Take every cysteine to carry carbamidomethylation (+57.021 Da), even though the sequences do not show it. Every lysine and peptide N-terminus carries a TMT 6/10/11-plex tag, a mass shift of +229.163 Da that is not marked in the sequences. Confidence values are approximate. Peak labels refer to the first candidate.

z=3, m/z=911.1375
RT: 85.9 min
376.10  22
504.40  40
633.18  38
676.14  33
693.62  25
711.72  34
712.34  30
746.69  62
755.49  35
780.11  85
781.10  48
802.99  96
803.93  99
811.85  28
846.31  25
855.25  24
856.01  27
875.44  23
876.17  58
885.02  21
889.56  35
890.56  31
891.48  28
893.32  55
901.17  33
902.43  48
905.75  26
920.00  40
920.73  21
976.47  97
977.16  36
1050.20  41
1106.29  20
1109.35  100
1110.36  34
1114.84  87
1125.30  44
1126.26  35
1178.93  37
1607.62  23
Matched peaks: y1 = 376.10, y3 = 633.18, b9 2+ = 676.14, b10 2+ = 711.72, y11 2+ or b11 2+ = 755.49, y4 = 780.11, y4 13C = 781.10, y12 2+ = 803.93, b12 2+ = 811.85, b13-H2O 2+ = 846.31, b13 2+ = 855.25, y5-H2O = 875.44, y5 = 893.32, b5 = 901.17, b14 2+ = 920.00, b15 2+ = 976.47, b16 2+ = 1050.20, b17-NH3 2+ = 1106.29, y7 = 1109.35, y7 13C = 1110.36, b17 2+ = 1114.84, b7 = 1125.30, b7 13C = 1126.26, b18 2+ = 1178.93
Top candidate: NEWLESHPEASISEIFEQK
Match confidence: 99%
Chemical formula: C117[13C]8H189N27[15N]2O39 | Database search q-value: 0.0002 | Organism: Mus musculus | Stretches of unproven order: N1-E5, S6-H7, P8-E9, S11-I12

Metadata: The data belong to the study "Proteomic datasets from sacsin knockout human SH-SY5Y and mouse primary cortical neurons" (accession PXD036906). Organism(s): Mus musculus. For digestion, trypsin was used. Fragmentation | CID. MS2 resolution: low (0.5 m/z tolerance).